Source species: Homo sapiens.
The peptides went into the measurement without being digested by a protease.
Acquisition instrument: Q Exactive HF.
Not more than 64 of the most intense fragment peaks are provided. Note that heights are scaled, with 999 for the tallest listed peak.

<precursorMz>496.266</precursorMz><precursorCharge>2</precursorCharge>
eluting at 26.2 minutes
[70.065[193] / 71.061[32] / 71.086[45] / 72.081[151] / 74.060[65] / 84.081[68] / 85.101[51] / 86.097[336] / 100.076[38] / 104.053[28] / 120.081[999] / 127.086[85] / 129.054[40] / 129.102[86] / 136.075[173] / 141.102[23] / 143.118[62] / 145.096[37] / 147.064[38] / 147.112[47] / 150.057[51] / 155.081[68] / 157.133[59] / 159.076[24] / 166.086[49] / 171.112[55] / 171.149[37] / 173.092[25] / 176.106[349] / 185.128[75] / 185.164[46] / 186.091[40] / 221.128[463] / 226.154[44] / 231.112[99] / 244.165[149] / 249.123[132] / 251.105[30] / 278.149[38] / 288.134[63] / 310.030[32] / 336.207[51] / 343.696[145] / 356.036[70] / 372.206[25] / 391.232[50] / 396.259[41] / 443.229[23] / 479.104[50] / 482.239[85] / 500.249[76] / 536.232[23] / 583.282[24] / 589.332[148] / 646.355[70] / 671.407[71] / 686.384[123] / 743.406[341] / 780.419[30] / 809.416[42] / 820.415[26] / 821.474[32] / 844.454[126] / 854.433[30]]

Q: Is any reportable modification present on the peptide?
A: No.

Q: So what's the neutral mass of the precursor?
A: Take the m/z, subtract 1.00728, multiply what remains by 2, and you get 990.517 Da.

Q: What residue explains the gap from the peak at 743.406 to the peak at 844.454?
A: Gap 101.048: threonine (T), residue mass 101.048.

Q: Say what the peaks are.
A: imm(P) = 70.07, imm(T) = 74.06, imm(K-17) = 84.08, imm(F) = 120.08, int GP-28 = 127.09, y1-18 = 129.10, y1 = 147.11, int GP = 155.08, int TG = 159.08, a2 = 221.13, y2-18 = 226.15, b2-18 = 231.11, y2 = 244.17, b2 = 249.12, a3 = 278.15, b3-18 = 288.13, y6^2 = 343.70, y7^2 = 372.21, y3 = 391.23, int PPTF = 443.23, b5-18 = 482.24, b5 = 500.25, b6-18 = 583.28, y5 = 589.33, y6 = 686.38, y7 = 743.41, y8 = 844.45

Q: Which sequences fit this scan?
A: FTGPPTFPK
Match confidence: 99%

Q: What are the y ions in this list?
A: y1, y2, y3, y5, y6, y7 and y8.

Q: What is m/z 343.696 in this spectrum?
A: The annotation at m/z 343.696 is y6^2, which stands for the last 6 residues (PPTFPK), charge 2+.